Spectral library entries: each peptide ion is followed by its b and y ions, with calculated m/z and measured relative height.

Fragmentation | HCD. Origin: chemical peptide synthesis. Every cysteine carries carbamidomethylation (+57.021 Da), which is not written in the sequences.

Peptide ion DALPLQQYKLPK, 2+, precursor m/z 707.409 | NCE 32
147.11 [6] [y1]
187.07 [39] [b2]
244.17 [53] [y2]
300.16 [11] [b3]
357.25 [11] [y3]
397.21 [4] [b4]
452.77 [4] [y7²⁺]
485.34 [5] [y4]
509.31 [7] [y8²⁺]
510.29 [1] [b5]
557.83 [100] [y9²⁺]
614.38 [12] [y10²⁺]
648.41 [8] [y5]
649.90 [1] [y11²⁺]
766.41 [2] [b7]
776.47 [11] [y6]
904.53 [17] [y7]
929.47 [2] [b8]
1017.61 [10] [y8]
1114.66 [54] [y9]
1170.65 [7] [b10]

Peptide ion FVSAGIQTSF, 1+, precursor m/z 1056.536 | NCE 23
166.09 [2] [y1]
247.14 [2] [b2]
253.12 [5] [y2]
334.18 [3] [b3]
354.17 [4] [y3]
405.21 [3] [b4]
462.23 [25] [b5]
482.22 [93] [y4]
575.32 [91] [b6]
595.31 [17] [y5]
652.33 [26] [y6]
703.38 [100] [b7]
723.37 [48] [y7]
804.43 [93] [b8]
810.40 [96] [y8]
891.46 [52] [b9]
909.47 [3] [y9]

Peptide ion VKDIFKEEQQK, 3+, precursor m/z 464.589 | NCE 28
147.11 [11] [y1]
228.17 [13] [b2]
275.17 [4] [y2]
331.16 [1] [y5²⁺]
343.20 [7] [b3]
395.21 [8] [y6²⁺]
403.23 [3] [y3]
430.75 [2] [b7²⁺]
456.28 [2] [b4]
468.74 [24] [y7²⁺]
495.27 [1] [b8²⁺]
525.28 [14] [y8²⁺]
532.27 [9] [y4]
559.30 [1] [b9²⁺]
582.80 [100] [y9²⁺]
603.35 [2] [b5]
646.85 [54] [y10²⁺]
661.32 [14] [y5]
789.41 [6] [y6]
936.48 [6] [y7]
1049.56 [1] [y8]
1164.59 [1] [y9]

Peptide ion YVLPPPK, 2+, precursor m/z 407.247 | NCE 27
147.11 [3] [y1]
219.64 [6] [y4²⁺]
244.17 [13] [y2]
263.14 [60] [b2]
276.18 [5] [y5²⁺]
341.22 [60] [y3]
376.22 [3] [b3]
438.27 [100] [y4]
473.28 [1] [b4]
551.36 [56] [y5]
570.33 [1] [b5]
650.42 [9] [y6]

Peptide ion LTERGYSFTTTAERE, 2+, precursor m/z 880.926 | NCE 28
148.06 [5] [y1]
215.14 [8] [b2]
304.16 [43] [y2]
433.20 [6] [y3]
500.28 [24] [b4]
504.24 [7] [y4]
605.29 [8] [y5]
706.34 [9] [y6]
709.34 [83] [y12²⁺]
720.37 [8] [b6]
773.86 [9] [y13²⁺]
807.40 [100] [b7]
824.38 [7] [y14²⁺]
954.47 [27] [b8]
1041.48 [24] [y9]
1156.56 [11] [b10]
1204.55 [6] [y10]
1257.61 [9] [b11]
1261.57 [38] [y11]
1457.69 [23] [b13]

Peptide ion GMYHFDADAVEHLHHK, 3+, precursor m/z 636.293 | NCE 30
147.11 [55] [y1]
189.07 [8] [b2]
284.17 [79] [y2]
336.19 [24] [y5²⁺]
400.71 [15] [y6²⁺]
421.23 [40] [y3]
450.25 [15] [y7²⁺]
469.18 [9] [b8²⁺]
485.76 [44] [y8²⁺]
489.19 [38] [b4]
504.70 [8] [b9²⁺]
534.31 [31] [y4]
543.28 [19] [y9²⁺]
578.80 [17] [y10²⁺]
671.37 [53] [y5]
687.28 [40] [b12²⁺]
709.84 [100] [y12²⁺]
743.82 [38] [b13²⁺]
751.29 [20] [b6]
778.37 [89] [y13²⁺]
800.42 [66] [y6]
812.35 [49] [b14²⁺]
822.32 [9] [b7]
859.91 [33] [y14²⁺]
880.88 [24] [b15²⁺]
899.48 [18] [y7]
937.35 [51] [b8]
970.52 [8] [y8]
1008.39 [81] [b9]
1107.46 [28] [b10]
1236.50 [25] [b11]

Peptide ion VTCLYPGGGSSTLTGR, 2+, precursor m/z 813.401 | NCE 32
175.12 [1] [y1]
201.12 [2] [b2]
333.19 [1] [y3]
361.15 [11] [b3]
474.24 [6] [b4]
495.25 [6] [y11²⁺]
576.79 [2] [y12²⁺]
637.30 [1] [b5]
778.41 [2] [y8]
835.43 [3] [y9]
892.45 [7] [y10]
989.50 [100] [y11]
1152.56 [15] [y12]
1265.65 [4] [y13]

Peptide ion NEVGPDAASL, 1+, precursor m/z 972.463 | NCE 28
219.13 [3] [y2]
244.09 [32] [b2]
290.17 [1] [y3]
343.16 [28] [b3]
361.21 [3] [y4]
400.18 [13] [b4]
497.24 [3] [b5]
573.29 [77] [y6]
630.31 [100] [y7]
683.30 [22] [b7]
729.38 [44] [y8]
754.34 [29] [b8]
841.37 [9] [b9]
858.42 [2] [y9]

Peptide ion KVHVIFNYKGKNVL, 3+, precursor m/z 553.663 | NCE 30
132.10 [53] [y1]
228.17 [13] [b2]
231.17 [26] [y2]
365.23 [39] [b3]
411.25 [18] [y7²⁺]
419.75 [16] [b7²⁺]
464.30 [32] [b4]
468.27 [18] [y8²⁺]
530.33 [32] [y5]
541.80 [29] [y9²⁺]
577.38 [26] [b5]
598.35 [32] [y10²⁺]
647.88 [42] [y11²⁺]
657.89 [13] [b11²⁺]
658.42 [32] [y6]
714.91 [29] [b12²⁺]
716.41 [100] [y12²⁺]
724.45 [13] [b6]
764.44 [29] [b13²⁺]
765.94 [34] [y13²⁺]
838.49 [18] [b7]
1195.68 [24] [y10]

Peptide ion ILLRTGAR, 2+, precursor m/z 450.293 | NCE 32
175.12 [100] [y1]
227.18 [76] [b2]
246.16 [4] [y2]
280.67 [6] [y5²⁺]
303.18 [13] [y3]
337.21 [22] [y6²⁺]
340.26 [4] [b3]
393.75 [30] [y7²⁺]
404.23 [59] [y4]
496.36 [13] [b4]
560.33 [6] [y5]
597.41 [2] [b5]
654.43 [7] [b6]
673.41 [11] [y6]
725.47 [52] [b7]
786.49 [4] [y7]